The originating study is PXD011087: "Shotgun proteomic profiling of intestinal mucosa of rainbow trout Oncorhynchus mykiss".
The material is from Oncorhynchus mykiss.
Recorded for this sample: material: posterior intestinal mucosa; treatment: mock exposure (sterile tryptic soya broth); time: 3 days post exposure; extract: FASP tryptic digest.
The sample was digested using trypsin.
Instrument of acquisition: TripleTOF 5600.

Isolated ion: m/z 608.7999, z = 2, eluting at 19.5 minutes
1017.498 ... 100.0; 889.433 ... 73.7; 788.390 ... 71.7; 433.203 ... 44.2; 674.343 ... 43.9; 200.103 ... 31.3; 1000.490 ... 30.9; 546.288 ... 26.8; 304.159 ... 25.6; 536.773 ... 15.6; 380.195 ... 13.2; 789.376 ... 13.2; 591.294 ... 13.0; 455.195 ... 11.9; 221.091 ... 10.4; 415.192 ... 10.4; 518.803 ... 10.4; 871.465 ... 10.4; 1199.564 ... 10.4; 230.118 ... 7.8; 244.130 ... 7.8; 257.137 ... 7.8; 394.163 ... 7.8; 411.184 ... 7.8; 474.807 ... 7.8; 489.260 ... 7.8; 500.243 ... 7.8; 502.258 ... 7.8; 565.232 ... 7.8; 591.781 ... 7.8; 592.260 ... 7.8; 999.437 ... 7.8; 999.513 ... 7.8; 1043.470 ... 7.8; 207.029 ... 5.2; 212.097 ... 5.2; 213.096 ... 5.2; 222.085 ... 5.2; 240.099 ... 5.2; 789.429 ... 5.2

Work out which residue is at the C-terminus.
Arginine (R)

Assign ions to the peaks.
- y2 +ER, 304.16
- y3 +E, 433.20
- y4 +L, 546.29
- y6 +GA, 674.34
- y7 +N, 788.39
- y8 +T, 889.43
- y9 +Q, 1017.50
- b2 +AQ, 200.10
- y3-H2O, 415.19
- y9-H2O^2, 500.24

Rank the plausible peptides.
AQQTNGALEER
Confidence: near certain

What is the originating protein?
Synemin, intermediate filament protein (synm, A0A8C7RFU1), residues 120 to 130 (shared; other genes: 1).

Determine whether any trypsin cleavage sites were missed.
Zero missed sites.

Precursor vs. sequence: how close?
Calculated m/z: 608.7995; error: +0.7 ppm.